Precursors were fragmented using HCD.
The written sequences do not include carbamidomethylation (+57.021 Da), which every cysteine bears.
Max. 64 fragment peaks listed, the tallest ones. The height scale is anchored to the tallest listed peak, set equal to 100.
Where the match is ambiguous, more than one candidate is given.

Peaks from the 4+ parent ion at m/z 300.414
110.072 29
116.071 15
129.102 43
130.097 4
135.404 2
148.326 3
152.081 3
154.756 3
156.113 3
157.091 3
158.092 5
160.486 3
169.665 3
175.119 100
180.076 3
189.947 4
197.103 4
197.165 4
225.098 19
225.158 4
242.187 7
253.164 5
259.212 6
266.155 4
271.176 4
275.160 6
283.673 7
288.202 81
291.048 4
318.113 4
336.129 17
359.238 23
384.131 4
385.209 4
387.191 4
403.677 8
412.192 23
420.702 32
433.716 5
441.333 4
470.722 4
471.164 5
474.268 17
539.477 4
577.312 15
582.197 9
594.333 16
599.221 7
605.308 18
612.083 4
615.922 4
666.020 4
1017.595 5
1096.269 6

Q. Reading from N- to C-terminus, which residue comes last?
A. R, that is, arginine.

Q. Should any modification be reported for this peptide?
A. No modifications to list.

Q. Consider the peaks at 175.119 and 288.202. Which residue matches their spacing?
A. The separation is 113.083, consistent with leucine or isoleucine (L/I) at residue mass 113.084.

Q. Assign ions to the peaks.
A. y_1 +R 175.119 | y_2 +L 288.202 | y_3 +A 359.238 | y_4 +D 474.268 | y_5 +M 605.308 | b_2 +KL 242.187 | b_5 +QSH 594.333 | b_7 2+ +MD 420.702 | y_1-NH3 158.092 | y_2-NH3 271.176 | y_8-NH3 2+ 470.722 | b_2-NH3 225.158 | b_5-NH3 577.312 | b_7-NH3 2+ 412.192 | int. SH-CO 197.103 | int. SH 225.098 | int. MDA 318.113 | int. HMD 384.131 | int. SHMD 471.164 | imm H 110.072

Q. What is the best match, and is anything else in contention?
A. {"KLQSHMDALR": "99%"}

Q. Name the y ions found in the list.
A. y1, y2, y3, y4 and y5.

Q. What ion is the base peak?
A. The peak at m/z 175.119 is y_1: the last residue (R), charge 1+.

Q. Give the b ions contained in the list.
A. b2, b5 and b7.

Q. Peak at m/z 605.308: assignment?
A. The m/z 605.308 peak is y_5, meaning the last 5 residues (MDALR), charge 1+.